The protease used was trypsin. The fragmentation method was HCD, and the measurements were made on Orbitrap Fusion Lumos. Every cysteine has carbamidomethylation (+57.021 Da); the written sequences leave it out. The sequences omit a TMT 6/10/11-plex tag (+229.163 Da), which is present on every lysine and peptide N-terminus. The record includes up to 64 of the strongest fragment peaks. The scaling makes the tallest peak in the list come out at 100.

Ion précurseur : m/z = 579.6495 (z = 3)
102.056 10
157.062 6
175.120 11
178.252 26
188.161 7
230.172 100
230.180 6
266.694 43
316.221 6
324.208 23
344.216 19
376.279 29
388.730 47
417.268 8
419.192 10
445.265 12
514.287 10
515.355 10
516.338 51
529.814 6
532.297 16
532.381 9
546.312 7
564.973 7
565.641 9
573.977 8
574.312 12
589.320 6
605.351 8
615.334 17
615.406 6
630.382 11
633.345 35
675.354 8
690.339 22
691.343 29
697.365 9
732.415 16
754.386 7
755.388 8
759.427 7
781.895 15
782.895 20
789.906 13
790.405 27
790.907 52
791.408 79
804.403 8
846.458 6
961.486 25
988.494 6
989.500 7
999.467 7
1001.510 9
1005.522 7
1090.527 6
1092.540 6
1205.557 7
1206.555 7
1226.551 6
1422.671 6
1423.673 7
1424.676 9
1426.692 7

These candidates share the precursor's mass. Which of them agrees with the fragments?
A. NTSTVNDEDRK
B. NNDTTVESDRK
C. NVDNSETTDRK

A, which is NTSTVNDEDRK. Series b and y, matched ions: 16 for A, 9 for B and 8 for C.

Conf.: firm
Ions assigned:
mz,ion
376.279,y1
532.381,y2
266.694,y2++
324.208,y3++
388.730,y4++
1005.522,y6
697.365,y10++
344.216,b1
445.265,b2
532.297,b3
633.345,b4
732.415,b5
846.458,b6
961.486,b7
1090.527,b8
1205.557,b9
515.355,y2-NH3
630.382,y3-NH3
759.427,y4-NH3
988.494,y6-NH3
514.287,b3-H2O
615.334,b4-H2O
316.221,a1
417.268,a2
605.351,a4
573.977,prec-NH3+++
102.056,E immonium
230.172,intact tag
574.312,prec-NH3+++ isotope
989.500,y6-NH3 isotope
1206.555,b9 isotope